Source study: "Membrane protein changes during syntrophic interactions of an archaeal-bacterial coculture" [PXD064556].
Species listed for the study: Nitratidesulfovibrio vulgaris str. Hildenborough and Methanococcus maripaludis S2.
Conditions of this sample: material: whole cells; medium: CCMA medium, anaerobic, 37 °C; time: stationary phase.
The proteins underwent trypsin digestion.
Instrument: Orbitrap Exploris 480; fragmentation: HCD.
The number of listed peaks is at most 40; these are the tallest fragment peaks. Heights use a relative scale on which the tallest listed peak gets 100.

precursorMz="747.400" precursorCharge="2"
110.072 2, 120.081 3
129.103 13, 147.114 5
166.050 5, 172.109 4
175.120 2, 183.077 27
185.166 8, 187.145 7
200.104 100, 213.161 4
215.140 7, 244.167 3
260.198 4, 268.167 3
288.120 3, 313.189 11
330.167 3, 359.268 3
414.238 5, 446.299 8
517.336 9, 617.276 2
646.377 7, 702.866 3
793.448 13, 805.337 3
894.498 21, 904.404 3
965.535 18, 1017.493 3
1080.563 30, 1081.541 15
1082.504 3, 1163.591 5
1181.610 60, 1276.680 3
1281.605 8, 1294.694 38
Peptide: AQITDATFEASVLK
How sure: almost certain
Lower-ranked matches: none close
PTMs: none
Calculated monoisotopic mass: 1492.7773 Da
Explained intensity: 88%
Cleavages seen: 12 of 13
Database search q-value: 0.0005
Source protein: Thioredoxin (trx, Q72B01)
Observed mass: 1492.785 Da
Fragment annotation: b2 = 200.104, y11 = 1181.610, y12 = 1294.694, y10 = 1080.563, b2-NH3 = 183.077, y8 = 894.498, y9 = 965.535, y1-H2O = 129.103, y7 = 793.448, b3 = 313.189, y5 = 517.336, y4 = 446.299, VL-CO internal = 185.166, y6 = 646.377, IT internal = 215.140, IT-CO internal = 187.145, y1 = 147.114, y11-H2O = 1163.591, b4 = 414.238, VL internal = 213.161, a2 = 172.109, y2 = 260.198, y12-H2O = 1276.680, y3 = 359.268, ITD internal = 330.167, TDA internal = 288.120, immonium F = 120.081